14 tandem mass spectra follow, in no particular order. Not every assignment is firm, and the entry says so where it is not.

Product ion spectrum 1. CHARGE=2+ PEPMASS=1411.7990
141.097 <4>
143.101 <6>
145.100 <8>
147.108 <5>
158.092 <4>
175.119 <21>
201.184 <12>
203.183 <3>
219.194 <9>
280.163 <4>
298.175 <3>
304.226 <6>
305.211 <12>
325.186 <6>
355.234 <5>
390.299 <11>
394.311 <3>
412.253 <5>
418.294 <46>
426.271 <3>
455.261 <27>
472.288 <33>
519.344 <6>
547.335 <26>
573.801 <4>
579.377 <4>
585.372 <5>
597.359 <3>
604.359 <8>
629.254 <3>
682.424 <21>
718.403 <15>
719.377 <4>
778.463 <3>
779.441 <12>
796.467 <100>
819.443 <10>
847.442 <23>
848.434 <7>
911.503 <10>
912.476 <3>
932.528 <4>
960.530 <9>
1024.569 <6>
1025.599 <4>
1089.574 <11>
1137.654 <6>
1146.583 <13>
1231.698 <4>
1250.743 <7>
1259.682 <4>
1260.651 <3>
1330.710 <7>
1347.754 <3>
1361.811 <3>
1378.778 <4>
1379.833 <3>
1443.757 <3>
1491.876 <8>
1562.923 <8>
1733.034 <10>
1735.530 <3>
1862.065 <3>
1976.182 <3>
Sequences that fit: {"(itraq8)-LEGNELEGLALQLLIDNPIPSLR with an M+1 precursor": "very high"}
Assigned peaks: y(1)-NH3 at 158.092, y(1) at 175.119, internal IPS-H2O at 280.163, internal IPS at 298.175, cleaved tag at 305.211, internal NPI at 325.186, internal LQL at 355.234, a(1) at 390.299, b(1) at 418.294, internal LALQ at 426.271, y(4)-NH3 at 455.261, y(4) at 472.288, a(2) at 519.344, b(2) at 547.335, y(5) at 585.372, b(3) at 604.359, y(6) at 682.424, b(4) at 718.403, y(7)-H2O at 778.463, y(7)-NH3 at 779.441, y(7) at 796.467, b(5) at 847.442, y(8) at 911.503, a(6) at 932.528, b(6) at 960.530, y(9) at 1024.569, b(7) at 1089.574, y(10) at 1137.654, b(8) at 1146.583, y(11) at 1250.743, b(9) at 1259.682, b(10) at 1330.710, y(12) at 1378.778, y(13) at 1491.876, y(14) at 1562.923, y(16) at 1733.034, y(17) at 1862.065

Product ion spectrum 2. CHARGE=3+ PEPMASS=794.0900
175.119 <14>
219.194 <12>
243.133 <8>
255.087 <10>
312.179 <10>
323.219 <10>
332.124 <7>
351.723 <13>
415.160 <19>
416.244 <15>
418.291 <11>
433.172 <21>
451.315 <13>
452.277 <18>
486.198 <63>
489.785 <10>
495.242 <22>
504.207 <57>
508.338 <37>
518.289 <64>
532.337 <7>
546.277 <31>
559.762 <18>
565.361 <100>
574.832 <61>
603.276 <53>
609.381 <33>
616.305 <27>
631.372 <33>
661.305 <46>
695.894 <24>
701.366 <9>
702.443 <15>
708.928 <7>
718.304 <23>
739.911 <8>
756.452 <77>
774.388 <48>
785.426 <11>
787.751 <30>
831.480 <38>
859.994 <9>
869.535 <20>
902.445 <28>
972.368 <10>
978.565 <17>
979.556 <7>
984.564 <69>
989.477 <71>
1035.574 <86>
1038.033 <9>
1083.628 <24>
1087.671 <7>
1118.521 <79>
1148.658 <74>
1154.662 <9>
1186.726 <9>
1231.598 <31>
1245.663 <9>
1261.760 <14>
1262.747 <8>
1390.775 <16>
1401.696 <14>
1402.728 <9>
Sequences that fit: {"(itraq8)-LNVAEFGLLESQIDSFHR with an M+1 precursor": "very high"}
Assigned peaks: y(1) at 175.119, internal LE at 243.133, y(2) at 312.179, b(1) at 418.291, y(8)++ at 495.242, b(2) at 532.337, y(4) at 546.277, y(9)++ at 559.762, y(10)++ at 616.305, y(5) at 661.305, y(12)++ at 701.366, b(4) at 702.443, y(6) at 774.388, prec-H2O+++ at 787.751, b(5) at 831.480, y(7) at 902.445, b(6) at 978.565, y(8) at 989.477, b(7) at 1035.574, y(9) at 1118.521, b(8) at 1148.658, y(10) at 1231.598, b(10) at 1390.775, y(12) at 1401.696

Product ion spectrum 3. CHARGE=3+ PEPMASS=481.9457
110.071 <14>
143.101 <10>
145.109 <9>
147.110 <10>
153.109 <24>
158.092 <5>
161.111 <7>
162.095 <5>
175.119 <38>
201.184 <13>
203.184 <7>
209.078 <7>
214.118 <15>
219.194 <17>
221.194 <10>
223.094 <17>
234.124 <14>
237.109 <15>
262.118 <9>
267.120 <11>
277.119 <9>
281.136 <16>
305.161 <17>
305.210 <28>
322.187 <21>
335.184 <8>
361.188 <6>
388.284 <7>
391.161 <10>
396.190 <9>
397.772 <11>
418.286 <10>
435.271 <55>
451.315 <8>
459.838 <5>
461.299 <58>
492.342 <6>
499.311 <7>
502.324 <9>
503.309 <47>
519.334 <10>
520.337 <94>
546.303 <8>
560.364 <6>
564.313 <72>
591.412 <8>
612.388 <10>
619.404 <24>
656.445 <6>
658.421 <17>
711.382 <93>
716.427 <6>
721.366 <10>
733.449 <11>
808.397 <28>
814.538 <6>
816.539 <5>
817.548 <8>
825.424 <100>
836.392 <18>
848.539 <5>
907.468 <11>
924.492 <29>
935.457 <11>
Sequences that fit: {"SK(itraq8)VNFEIFR": "very high"}
Assigned peaks: y(1)-NH3 at 158.092, y(1) at 175.119, internal VN at 214.118, internal NF-CO at 234.124, internal NF at 262.118, internal FE at 277.119, y(2)-NH3 at 305.161, cleaved tag at 305.210, y(2) at 322.187, internal VNF at 361.188, internal NFE at 391.161, y(3) at 435.271, a(2) at 492.342, b(2)-H2O at 502.324, b(2)-NH3 at 503.309, b(2) at 520.337, y(4)-H2O at 546.303, y(4) at 564.313, a(3) at 591.412, b(3) at 619.404, y(5) at 711.382, b(4)-NH3 at 716.427, b(4) at 733.449, y(6)-NH3 at 808.397, y(6) at 825.424, y(7)-NH3 at 907.468, y(7) at 924.492

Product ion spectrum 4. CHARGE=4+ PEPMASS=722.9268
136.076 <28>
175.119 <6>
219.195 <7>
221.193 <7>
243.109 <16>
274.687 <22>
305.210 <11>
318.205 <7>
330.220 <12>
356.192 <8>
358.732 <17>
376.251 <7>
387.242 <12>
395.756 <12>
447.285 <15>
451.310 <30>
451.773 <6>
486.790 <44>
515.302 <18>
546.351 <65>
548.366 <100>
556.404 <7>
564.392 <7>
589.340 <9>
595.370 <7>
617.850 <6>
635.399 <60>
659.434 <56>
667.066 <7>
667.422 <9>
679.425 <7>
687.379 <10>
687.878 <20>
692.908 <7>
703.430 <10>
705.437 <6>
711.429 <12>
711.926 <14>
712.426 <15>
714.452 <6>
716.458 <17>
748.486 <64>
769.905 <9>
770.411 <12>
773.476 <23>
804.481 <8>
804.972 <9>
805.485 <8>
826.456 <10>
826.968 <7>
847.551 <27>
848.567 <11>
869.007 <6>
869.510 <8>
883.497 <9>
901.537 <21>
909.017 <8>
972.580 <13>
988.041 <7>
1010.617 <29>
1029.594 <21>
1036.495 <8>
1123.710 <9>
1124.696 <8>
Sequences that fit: {"(itraq8)-AAVIGGQAGFGSAFLLLYVISPK(itraq8) with an M+1 precursor": "very high"}
Assigned peaks: imm(Y) at 136.076, internal GGQ at 243.109, y(2)++ at 274.687, cleaved tag at 305.210, y(3)++ at 318.205, internal IGGQ at 356.192, b(1) at 376.251, b(2) at 447.285, y(1) at 451.310, b(3) at 546.351, y(2) at 548.366, y(3) at 635.399, b(4) at 659.434, b(5) at 716.458, y(4) at 748.486, b(6) at 773.476, y(5) at 847.551, b(7) at 901.537, b(8) at 972.580, y(6) at 1010.617, b(9) at 1029.594, y(7) at 1123.710

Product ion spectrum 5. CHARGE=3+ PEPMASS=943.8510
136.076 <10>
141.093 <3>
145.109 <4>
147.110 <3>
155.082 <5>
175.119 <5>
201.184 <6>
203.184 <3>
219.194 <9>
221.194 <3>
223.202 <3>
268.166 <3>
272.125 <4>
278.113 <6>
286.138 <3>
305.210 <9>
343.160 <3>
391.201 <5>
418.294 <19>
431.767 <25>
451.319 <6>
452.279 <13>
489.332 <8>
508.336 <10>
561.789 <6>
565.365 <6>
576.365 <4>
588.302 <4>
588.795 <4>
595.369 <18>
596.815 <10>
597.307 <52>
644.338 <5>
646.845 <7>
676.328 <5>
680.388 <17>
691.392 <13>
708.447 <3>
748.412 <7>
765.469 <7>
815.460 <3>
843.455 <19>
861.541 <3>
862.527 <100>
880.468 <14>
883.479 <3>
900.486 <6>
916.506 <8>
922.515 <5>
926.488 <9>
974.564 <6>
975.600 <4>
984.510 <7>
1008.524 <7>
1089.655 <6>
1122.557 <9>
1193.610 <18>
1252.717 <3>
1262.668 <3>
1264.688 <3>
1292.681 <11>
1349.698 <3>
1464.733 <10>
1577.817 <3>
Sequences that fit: {"(itraq8)-IASN(deam)GPYNAVGDLYNIPGLSGK(itraq8)": "very high"}
Assigned peaks: imm(Y) at 136.076, internal GP at 155.082, internal IPG at 268.166, internal VGD at 272.125, internal YN at 278.113, internal GDL at 286.138, cleaved tag at 305.210, internal AVGD at 343.160, b(1) at 418.294, y(6)++ at 431.767, y(1) at 451.319, b(2) at 489.332, y(2) at 508.336, b(3) at 576.365, y(3) at 595.369, b(4) at 691.392, y(4) at 708.447, b(5) at 748.412, y(5) at 765.469, y(6) at 862.527, y(7) at 975.600, y(16)-NH3++ at 984.510, b(7) at 1008.524, y(8) at 1089.655, b(8) at 1122.557, b(9) at 1193.610, y(9) at 1252.717, a(10) at 1264.688, b(10) at 1292.681, b(11) at 1349.698, b(12) at 1464.733, b(13) at 1577.817

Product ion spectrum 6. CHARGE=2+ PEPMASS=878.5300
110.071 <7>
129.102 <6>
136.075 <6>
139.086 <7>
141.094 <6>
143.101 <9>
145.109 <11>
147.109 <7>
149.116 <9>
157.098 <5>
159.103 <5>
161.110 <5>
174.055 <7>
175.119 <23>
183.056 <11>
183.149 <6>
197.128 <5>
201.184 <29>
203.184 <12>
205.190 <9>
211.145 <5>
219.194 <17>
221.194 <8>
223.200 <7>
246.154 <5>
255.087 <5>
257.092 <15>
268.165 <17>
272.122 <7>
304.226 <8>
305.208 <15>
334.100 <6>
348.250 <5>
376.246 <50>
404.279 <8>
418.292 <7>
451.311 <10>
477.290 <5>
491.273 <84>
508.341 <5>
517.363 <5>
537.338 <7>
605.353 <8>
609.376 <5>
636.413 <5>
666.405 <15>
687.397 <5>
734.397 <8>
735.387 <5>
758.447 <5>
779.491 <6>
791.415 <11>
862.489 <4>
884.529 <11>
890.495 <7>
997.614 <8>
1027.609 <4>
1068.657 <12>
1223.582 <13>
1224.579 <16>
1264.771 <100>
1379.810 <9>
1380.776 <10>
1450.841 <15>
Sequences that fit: {"(itraq8)-ADPVALGVVAAQIAR with an M+1 precursor": "very high"}
Assigned peaks: internal GV-CO at 129.102, internal GV at 157.098, y(1) at 175.119, internal PV at 197.128, y(2) at 246.154, internal PVA at 268.165, a(1) at 348.250, b(1) at 376.246, b(2) at 491.273, internal PVALGV at 537.338, b(4) at 687.397, b(5) at 758.447, y(9) at 884.529, y(10) at 997.614, b(8) at 1027.609, y(11) at 1068.657, y(13) at 1264.771, y(14) at 1379.810

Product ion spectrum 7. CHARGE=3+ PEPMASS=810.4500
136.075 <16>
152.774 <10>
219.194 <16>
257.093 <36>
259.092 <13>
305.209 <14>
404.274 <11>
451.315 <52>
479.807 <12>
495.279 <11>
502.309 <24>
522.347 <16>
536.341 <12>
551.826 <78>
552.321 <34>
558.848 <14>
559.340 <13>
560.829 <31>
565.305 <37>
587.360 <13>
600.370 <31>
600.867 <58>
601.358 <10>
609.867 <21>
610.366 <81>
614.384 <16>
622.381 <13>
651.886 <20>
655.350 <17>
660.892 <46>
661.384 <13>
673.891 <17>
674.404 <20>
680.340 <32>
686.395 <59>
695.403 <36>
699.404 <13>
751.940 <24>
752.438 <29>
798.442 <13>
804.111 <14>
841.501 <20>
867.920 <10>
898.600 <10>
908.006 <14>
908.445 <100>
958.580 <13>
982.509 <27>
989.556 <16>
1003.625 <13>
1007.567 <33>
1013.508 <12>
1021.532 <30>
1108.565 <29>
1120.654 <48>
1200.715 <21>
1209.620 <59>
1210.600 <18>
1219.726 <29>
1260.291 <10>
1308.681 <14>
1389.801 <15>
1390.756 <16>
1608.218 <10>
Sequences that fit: {"(itraq8)-YVLQ(deam)PTLVTSLVEDGVYAR with an M+1 precursor": "high"}
Assigned peaks: imm(Y) at 136.075, y(5) at 565.305, y(6) at 680.340, prec-H2O+++ at 804.111, y(8) at 908.445, b(6)-H2O at 989.556, b(6) at 1007.567, y(9) at 1021.532, y(10) at 1108.565, b(7) at 1120.654, y(11) at 1209.620, b(8) at 1219.726, y(12) at 1308.681, b(10)-H2O at 1389.801, b(10)-NH3 at 1390.756

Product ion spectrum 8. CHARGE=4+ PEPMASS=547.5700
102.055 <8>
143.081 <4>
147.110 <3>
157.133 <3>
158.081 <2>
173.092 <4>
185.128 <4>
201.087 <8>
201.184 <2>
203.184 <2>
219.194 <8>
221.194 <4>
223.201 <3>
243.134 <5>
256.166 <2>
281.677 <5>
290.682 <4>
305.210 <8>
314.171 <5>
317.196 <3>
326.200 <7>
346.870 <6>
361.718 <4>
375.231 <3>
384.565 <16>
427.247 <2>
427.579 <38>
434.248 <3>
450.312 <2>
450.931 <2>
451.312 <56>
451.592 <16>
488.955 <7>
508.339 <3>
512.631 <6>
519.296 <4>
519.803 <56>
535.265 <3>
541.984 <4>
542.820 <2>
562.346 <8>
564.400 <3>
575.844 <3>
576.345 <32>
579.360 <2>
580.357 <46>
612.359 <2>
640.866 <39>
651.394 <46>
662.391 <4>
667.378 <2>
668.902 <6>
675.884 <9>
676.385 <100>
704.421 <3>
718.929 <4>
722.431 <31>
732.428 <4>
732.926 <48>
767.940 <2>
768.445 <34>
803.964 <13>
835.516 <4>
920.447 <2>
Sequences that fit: {"(itraq8)-DDAK(itraq8)LEALAAEK(itraq8) with an M+1 precursor": "very high"}
Assigned peaks: imm(E) at 102.055, internal AA at 143.081, internal AL-CO at 157.133, internal EA-CO at 173.092, internal AL at 185.128, internal EA at 201.087, internal LE at 243.134, internal ALA at 256.166, y(2)-H2O++ at 281.677, y(2)++ at 290.682, cleaved tag at 305.210, internal LEA at 314.171, y(3)-H2O++ at 317.196, y(3)++ at 326.200, y(4)++ at 361.718, y(1) at 451.312, b(4)++ at 519.803, b(2) at 535.265, prec-H2O++++ at 542.820, y(2)-H2O at 562.346, b(5)++ at 576.345, y(2) at 580.357, b(6)++ at 640.866, y(3) at 651.394, b(7)-H2O++ at 667.378, b(7)++ at 676.385, y(4)-H2O at 704.421, y(4) at 722.431, b(8)++ at 732.926, b(9)++ at 768.445, b(10)++ at 803.964, y(5) at 835.516

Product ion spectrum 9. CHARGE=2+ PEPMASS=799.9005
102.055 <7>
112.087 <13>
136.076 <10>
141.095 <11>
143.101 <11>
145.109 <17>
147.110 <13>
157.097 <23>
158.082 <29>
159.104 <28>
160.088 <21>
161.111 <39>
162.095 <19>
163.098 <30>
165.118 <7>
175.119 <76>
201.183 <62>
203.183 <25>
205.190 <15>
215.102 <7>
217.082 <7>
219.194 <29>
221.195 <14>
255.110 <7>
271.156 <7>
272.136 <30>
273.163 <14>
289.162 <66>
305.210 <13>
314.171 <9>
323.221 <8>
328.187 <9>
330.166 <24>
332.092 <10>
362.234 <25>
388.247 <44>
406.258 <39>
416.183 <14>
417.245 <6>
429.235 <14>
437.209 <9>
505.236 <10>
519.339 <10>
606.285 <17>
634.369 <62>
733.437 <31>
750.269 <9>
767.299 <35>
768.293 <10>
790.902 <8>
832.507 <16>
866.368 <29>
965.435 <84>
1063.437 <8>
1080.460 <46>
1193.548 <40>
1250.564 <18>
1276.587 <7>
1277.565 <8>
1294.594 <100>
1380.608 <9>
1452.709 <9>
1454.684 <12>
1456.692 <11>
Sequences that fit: none found

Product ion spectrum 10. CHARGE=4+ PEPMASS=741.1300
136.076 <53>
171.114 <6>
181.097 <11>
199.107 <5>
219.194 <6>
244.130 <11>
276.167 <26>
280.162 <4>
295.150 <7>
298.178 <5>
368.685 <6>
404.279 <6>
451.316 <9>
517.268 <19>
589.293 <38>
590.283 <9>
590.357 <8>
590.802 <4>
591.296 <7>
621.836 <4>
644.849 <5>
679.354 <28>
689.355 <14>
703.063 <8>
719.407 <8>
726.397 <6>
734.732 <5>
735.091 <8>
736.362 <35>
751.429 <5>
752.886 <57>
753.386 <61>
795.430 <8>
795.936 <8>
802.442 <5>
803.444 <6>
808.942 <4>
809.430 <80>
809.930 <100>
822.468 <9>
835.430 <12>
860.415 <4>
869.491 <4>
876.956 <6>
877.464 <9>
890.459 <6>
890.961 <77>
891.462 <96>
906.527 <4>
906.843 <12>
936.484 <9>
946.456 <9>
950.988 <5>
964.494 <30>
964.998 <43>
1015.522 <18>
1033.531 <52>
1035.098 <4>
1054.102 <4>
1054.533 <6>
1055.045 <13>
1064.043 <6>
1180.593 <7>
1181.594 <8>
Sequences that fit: {"(itraq8)-VADQRPGVDDFIYFPTVFPTDTR with an M+1 precursor": "very high"}
Assigned peaks: imm(Y) at 136.076, internal PT-CO at 171.114, internal PT-H2O at 181.097, internal PT at 199.107, y(2) at 276.167, y(5)++ at 295.150, internal PTV at 298.178, y(6)++ at 368.685, b(1) at 404.279, y(9)++ at 517.268, y(5) at 589.293, y(10)++ at 590.802, b(9)++ at 621.836, b(10)++ at 679.354, y(6) at 736.362, b(11)++ at 752.886, b(11)++ 13C at 753.386, b(12)++ at 809.430, b(12)++ 13C at 809.930, y(7) at 835.430, b(13)++ at 890.961, b(13)++ 13C at 891.462, y(8) at 936.484, b(14)++ at 964.494, b(14)++ 13C at 964.998, y(9)-H2O at 1015.522, y(9) at 1033.531, b(16)-H2O++ at 1054.533, y(10) at 1180.593, y(10) 13C at 1181.594

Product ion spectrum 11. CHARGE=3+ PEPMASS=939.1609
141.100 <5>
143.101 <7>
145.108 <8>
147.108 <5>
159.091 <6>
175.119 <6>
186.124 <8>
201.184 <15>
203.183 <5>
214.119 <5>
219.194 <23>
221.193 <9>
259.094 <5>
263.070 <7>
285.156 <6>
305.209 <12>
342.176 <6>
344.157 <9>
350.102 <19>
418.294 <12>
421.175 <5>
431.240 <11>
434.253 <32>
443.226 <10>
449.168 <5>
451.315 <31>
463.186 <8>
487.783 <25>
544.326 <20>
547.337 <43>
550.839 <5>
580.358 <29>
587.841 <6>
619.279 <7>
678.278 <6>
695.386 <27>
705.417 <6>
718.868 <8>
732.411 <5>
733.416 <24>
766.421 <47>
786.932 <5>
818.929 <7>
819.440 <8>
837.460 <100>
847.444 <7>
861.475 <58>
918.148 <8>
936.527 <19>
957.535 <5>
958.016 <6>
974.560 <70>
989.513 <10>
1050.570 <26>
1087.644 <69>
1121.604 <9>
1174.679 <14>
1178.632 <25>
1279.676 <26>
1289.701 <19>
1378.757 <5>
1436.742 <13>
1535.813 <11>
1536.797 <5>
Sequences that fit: {"(itraq8)-EIWQLISDM(ox)VTGANVAADEK(itraq8) with an M+1 precursor": "very high"}
Assigned peaks: imm(W) at 159.091, internal NV-CO at 186.124, internal NV at 214.119, internal DM(ox) at 263.070, internal ANV at 285.156, internal GANV at 342.176, internal TGAN at 344.157, internal SDM(ox) at 350.102, b(1) at 434.253, internal SDM(ox)V at 449.168, y(1) at 451.315, internal ISDM(ox) at 463.186, b(2) at 547.337, y(2) at 580.358, y(3) at 695.386, a(3) at 705.417, b(3) at 733.416, y(4) at 766.421, y(5)-H2O at 819.440, y(5) at 837.460, b(4) at 861.475, y(6) at 936.527, b(5)-NH3 at 957.535, b(5) at 974.560, y(7) at 1050.570, b(6) at 1087.644, y(8) at 1121.604, b(7) at 1174.679, y(9) at 1178.632, y(10) at 1279.676, b(8) at 1289.701, y(11) at 1378.757, b(9) at 1436.742, b(10) at 1535.813

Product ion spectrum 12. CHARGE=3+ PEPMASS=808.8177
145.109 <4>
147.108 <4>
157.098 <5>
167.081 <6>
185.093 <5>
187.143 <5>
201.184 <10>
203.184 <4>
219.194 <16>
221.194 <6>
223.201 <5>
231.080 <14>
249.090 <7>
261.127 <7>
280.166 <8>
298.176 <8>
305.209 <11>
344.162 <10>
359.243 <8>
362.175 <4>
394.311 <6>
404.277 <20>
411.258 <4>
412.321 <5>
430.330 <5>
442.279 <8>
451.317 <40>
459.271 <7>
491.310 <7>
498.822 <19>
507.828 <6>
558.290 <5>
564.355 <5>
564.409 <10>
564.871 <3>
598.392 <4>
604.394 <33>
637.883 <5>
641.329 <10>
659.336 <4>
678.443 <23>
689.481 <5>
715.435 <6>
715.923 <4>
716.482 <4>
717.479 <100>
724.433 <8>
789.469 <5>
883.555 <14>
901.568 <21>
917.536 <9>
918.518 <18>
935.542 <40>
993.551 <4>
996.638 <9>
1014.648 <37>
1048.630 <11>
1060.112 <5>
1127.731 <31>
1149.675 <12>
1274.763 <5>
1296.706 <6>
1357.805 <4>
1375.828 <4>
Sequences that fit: {"(itraq8)-VSLLPSLLM(ox)TIQENLK(itraq8) with an M+1 precursor": "very high"}
Assigned peaks: internal PS-CO at 157.098, internal PS-H2O at 167.081, internal PS at 185.093, internal M(ox)T-H2O at 231.080, internal M(ox)T at 249.090, internal LM(ox) at 261.127, internal LPS-H2O at 280.166, internal LPS at 298.176, cleaved tag at 305.209, internal LM(ox)T-H2O at 344.162, internal LM(ox)T at 362.175, b(1) at 404.277, internal SLLP at 411.258, y(1) at 451.317, y(5)-H2O++ at 459.271, b(2) at 491.310, internal PSLLM(ox) at 558.290, y(2) at 564.409, b(3) at 604.394, y(3) at 678.443, a(4) at 689.481, b(4) at 717.479, y(4)-H2O at 789.469, b(6)-H2O at 883.555, b(6) at 901.568, y(5)-H2O at 917.536, y(5)-NH3 at 918.518, y(5) at 935.542, b(7)-H2O at 996.638, b(7) at 1014.648, y(6) at 1048.630, b(8) at 1127.731, y(7) at 1149.675, b(9) at 1274.763, y(8) at 1296.706, b(10)-H2O at 1357.805, b(10) at 1375.828

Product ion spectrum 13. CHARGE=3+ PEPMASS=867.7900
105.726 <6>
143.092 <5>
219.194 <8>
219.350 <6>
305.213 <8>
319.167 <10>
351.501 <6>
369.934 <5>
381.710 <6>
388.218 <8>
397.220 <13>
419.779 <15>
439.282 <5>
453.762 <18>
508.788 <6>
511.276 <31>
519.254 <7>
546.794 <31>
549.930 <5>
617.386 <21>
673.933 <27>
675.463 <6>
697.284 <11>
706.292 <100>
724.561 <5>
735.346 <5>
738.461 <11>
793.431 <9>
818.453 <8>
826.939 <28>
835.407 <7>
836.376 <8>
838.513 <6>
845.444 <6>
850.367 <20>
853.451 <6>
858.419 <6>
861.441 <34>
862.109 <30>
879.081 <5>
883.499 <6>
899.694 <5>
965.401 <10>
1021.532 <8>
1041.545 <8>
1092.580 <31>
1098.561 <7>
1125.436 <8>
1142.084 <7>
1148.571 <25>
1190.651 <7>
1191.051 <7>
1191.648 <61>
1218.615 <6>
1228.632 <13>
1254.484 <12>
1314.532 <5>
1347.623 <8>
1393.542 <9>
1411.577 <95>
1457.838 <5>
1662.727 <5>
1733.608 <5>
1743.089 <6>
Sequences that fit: {"(itraq8)-TK(itraq8)PGQIIEC(cam)ETTDAESGR with an M+1 precursor": "high"}
Assigned peaks: y(3) at 319.167, b(2)++ at 419.779, y(5) at 519.254, b(6)++ at 617.386, b(7)++ at 673.933, b(8)++ at 738.461, b(9)++ at 818.453, y(8) at 836.376, prec-H2O+++ at 861.441, y(9) at 965.401, b(13)++ at 1041.545, y(10) at 1125.436, y(11) at 1254.484

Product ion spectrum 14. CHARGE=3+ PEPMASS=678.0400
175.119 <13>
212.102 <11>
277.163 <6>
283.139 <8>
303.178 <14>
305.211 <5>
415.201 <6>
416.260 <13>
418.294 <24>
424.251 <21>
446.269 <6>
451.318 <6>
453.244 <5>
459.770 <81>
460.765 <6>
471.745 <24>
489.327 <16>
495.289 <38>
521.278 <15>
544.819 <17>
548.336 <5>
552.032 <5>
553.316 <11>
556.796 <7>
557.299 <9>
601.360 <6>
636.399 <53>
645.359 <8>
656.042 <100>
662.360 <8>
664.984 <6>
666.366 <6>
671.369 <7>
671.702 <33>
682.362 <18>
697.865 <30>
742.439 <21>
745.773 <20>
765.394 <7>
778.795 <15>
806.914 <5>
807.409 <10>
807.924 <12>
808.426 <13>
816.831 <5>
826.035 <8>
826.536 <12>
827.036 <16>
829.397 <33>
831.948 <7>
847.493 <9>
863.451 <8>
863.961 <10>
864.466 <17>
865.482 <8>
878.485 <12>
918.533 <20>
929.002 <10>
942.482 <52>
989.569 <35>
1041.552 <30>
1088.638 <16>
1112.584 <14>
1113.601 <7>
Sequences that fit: {"(itraq8)-IAFPNAAVLM(ox)EHLQR with an M+2 precursor": "very high"}
Assigned peaks: y(1) at 175.119, internal PN at 212.102, y(4)++ at 277.163, internal PNA at 283.139, y(2) at 303.178, cleaved tag at 305.211, y(6)++ at 415.201, y(3) at 416.260, b(1) at 418.294, internal PNAAV at 453.244, y(7)++ at 471.745, b(2) at 489.327, y(8)++ at 521.278, y(4) at 553.316, y(9)++ at 556.796, y(9)++ 13C at 557.299, b(3) at 636.399, prec-CH4SO+++ at 656.042, prec-H2O+++ at 671.369, prec-NH3+++ at 671.702, y(5) at 682.362, y(12)++ at 697.865, y(6)-CH4SO at 765.394, y(14)++ at 806.914, y(14)++ 13C at 807.409, b(12)++ at 807.924, b(12)++ 13C at 808.426, y(6) at 829.397, b(5) at 847.493, b(13)++ at 864.466, y(7)-CH4SO at 878.485, b(6) at 918.533, y(7) at 942.482, b(7) at 989.569, y(8) at 1041.552, b(8) at 1088.638, y(9) at 1112.584

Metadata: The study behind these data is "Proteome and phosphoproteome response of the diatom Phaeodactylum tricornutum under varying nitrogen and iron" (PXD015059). The material is from Phaeodactylum tricornutum. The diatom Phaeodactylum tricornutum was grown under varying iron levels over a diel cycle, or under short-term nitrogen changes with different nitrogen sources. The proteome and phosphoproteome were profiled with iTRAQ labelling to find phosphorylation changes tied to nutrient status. Trypsin digestion, iTRAQ 8-plex labelling, fractionation, IMAC phosphopeptide enrichment for phospho runs, LC-MS/MS on LTQ Orbitrap Velos or Velos Pro. The peptides result from digestion with trypsin. MS/MS acquired on LTQ Orbitrap Velos.